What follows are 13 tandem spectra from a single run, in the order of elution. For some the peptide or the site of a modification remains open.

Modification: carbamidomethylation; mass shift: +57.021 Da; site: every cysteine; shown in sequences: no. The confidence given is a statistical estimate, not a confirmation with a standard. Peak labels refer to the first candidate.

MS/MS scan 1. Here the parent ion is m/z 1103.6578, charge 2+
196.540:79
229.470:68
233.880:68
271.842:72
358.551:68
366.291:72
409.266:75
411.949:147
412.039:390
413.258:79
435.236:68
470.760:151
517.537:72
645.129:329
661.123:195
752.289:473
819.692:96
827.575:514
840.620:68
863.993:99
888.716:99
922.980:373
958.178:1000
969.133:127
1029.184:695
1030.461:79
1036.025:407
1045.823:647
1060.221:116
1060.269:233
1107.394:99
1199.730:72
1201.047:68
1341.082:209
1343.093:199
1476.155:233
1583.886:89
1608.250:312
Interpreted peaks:
1199.73,y10
Sequence: TTISVAHLLAARQDLSKILR - 0.60; or something unlisted - 0.40

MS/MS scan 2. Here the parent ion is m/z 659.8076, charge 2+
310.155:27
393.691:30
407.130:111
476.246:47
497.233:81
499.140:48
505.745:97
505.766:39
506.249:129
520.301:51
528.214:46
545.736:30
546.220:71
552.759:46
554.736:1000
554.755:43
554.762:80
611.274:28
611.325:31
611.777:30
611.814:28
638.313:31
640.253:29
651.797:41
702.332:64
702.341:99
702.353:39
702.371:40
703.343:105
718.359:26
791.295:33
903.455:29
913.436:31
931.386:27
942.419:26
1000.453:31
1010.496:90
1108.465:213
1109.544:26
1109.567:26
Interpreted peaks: no assignments
Sequence: no reliable match

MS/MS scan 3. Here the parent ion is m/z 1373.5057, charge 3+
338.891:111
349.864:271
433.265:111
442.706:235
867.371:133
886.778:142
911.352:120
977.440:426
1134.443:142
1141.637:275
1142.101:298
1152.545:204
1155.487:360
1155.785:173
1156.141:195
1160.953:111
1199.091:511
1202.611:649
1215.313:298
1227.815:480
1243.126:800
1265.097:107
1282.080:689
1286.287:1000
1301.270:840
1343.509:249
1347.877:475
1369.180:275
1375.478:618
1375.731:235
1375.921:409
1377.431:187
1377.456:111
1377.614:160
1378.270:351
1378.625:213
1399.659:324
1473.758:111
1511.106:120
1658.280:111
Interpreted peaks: no assignments
Sequence: unknown

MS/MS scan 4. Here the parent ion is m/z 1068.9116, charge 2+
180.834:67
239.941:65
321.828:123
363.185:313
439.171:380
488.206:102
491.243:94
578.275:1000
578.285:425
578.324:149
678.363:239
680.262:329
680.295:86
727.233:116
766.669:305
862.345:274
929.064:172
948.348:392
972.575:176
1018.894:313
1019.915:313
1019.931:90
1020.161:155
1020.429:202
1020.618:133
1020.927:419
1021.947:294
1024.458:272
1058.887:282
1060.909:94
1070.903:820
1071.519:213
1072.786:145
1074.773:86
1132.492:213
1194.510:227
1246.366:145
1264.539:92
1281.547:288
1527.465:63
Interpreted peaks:
363.19,y3 +TDK
491.24,y4 +Q
578.28,y5 +S
1194.51,y11
1281.55,y12 +S
727.23,b6
862.35,y16-H3PO4^2
1019.92,precursor-H3PO4^2
Sequence: MLAES[+79.9663]DESGDEESVSQTDK - 0.90
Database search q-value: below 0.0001
Stretches of unproven order: M1-D6, G9-V14, T17-K19

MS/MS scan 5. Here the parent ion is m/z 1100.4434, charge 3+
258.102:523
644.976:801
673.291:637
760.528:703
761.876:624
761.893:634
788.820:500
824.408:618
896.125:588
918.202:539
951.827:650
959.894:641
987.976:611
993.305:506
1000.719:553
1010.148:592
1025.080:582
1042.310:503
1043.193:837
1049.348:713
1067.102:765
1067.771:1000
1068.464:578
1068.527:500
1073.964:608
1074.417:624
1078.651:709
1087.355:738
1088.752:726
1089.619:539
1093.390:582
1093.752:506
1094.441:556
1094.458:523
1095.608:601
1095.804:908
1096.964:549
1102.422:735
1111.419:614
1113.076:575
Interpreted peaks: no assignments
Sequence: unidentified

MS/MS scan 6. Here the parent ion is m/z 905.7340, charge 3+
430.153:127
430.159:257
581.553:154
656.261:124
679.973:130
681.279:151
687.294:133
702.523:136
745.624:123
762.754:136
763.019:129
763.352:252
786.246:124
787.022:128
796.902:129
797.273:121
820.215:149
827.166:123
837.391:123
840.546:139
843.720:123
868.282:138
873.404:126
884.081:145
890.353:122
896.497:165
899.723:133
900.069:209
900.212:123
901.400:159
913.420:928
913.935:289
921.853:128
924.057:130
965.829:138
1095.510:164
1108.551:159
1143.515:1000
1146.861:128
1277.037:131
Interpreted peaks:
913.42,y17^2
1143.52,y21^2
430.16,b5
890.35,b9
656.26,b7-H2O
899.72,precursor-H2O^3
900.07,precursor-NH3^3
Sequence: GEGDAPFSEPGTTSTQRPSS[+79.9663]PETATK - 0.35; or GEGDAPFSEPGTTSTQRPS[+79.9663]SPETATK - 0.05; or something unlisted - 0.60

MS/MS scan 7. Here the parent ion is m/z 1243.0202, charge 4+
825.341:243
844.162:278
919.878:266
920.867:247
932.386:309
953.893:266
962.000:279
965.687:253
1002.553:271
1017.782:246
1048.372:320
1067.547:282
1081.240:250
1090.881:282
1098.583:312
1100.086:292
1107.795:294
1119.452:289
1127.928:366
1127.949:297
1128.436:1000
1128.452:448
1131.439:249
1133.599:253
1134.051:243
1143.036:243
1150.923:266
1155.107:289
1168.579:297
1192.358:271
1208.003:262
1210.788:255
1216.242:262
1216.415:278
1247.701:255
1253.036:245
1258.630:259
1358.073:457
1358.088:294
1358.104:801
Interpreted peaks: no assignments
Sequence: none found

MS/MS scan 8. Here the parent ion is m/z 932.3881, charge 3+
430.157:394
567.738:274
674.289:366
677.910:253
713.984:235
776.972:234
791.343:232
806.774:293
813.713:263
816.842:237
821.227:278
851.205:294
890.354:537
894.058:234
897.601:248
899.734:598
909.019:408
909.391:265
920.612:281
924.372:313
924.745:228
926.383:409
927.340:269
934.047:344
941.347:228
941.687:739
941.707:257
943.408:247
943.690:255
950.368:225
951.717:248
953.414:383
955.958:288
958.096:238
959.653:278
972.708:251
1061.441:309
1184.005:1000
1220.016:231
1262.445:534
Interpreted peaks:
1061.44,y19^2
430.16,b5
890.35,b9
816.84,y14-H2O^2
899.73,precursor-H3PO4^3
926.38,precursor-H2O^3
Sequence: GEGDAPFSEPGTTSTQRPS[+79.9663]S[+79.9663]PETATK - 0.10; or GEGDAPFSEPGTTS[+79.9663]TQRPSS[+79.9663]PETATK - 0.10; or GEGDAPFSEPGTTSTQRPSS[+79.9663]PET[+79.9663]ATK - 0.05; or something unlisted - 0.75

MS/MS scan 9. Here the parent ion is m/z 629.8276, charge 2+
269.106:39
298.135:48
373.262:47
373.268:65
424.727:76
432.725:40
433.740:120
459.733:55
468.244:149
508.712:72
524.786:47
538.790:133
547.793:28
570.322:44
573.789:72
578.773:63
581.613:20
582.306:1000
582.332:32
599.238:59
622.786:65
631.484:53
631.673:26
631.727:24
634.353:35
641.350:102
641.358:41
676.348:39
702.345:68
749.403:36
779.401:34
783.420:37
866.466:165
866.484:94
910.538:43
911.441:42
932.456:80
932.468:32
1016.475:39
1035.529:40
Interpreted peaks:
702.35,y6
932.46,y8 +MV
783.42,b7
Sequence: VQVMVPEAETR - 0.50; or something unlisted - 0.50

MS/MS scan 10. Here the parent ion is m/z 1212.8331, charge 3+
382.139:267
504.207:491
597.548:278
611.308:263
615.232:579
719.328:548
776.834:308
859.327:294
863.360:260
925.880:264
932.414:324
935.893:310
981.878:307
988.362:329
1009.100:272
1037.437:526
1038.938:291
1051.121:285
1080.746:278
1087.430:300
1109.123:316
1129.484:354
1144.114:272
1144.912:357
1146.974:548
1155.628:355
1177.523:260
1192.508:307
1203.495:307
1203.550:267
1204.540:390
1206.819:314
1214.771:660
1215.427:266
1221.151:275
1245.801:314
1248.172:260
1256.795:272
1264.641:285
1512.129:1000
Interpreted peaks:
932.41,y8
1177.52,y11 +SSA
719.33,y13^2 +PY
776.83,y14^2 +D
1146.97,y22^2
615.23,b7
859.33,b9 +PM[+15.9949]
988.36,b10 +E
1087.43,b11 +V
925.88,y18-H2O^2
382.14,b5-H2O
1206.82,precursor-H2O^3
504.21,internal-M[+15.9949]EVQ
Sequence: [-17.0265]-QGSGSSQPM[+15.9949]EVQEGYGFGSGDDPYSSAEPHVS[+79.9663]GVK - 0.60; or [-17.0265]-QGSGSSQPM[+15.9949]EVQEGYGFGSGDDPY[+79.9663]SSAEPHVSGVK - 0.15; or [-17.0265]-QGSGSSQPM[+15.9949]EVQEGYGFGSGDDPYSS[+79.9663]AEPHVSGVK - 0.05; or something unlisted - 0.20

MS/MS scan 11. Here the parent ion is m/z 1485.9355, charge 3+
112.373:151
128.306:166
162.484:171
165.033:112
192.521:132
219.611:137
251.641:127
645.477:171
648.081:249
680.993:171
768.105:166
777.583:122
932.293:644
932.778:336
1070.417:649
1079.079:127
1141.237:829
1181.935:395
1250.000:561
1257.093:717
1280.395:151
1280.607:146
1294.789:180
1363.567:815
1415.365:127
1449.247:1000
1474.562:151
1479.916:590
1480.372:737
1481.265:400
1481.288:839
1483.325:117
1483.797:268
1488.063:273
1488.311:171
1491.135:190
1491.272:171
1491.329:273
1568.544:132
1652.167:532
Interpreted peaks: no assignments
Sequence: unidentified

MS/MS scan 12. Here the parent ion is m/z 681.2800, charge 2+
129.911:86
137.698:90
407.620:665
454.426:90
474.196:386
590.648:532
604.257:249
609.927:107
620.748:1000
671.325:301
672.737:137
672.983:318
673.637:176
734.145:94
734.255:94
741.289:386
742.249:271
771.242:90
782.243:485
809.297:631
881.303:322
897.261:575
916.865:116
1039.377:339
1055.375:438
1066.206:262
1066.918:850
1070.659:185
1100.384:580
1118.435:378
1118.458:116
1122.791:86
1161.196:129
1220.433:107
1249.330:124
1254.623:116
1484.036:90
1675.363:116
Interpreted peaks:
741.29,y6
474.20,b4
1100.38,y9-NH3
Sequence: MLDNFDCFGDK - 0.55; or something unlisted - 0.45

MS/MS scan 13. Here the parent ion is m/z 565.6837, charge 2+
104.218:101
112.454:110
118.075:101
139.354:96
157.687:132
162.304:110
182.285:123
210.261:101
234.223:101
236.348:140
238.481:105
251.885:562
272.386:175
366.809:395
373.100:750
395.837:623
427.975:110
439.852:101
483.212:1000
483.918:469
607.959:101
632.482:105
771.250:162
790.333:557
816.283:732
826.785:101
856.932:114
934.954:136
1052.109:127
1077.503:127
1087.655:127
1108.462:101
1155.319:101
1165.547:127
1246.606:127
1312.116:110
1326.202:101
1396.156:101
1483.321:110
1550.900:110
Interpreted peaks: no assignments
Sequence: unidentified

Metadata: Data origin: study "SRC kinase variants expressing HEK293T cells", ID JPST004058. The biological source of the sample is Homo sapiens. Recorded for this sample: strain: HEK293T; material: cell lysate; extract: TiO2 phosphopeptide enrichment. The digest was prepared with trypsin.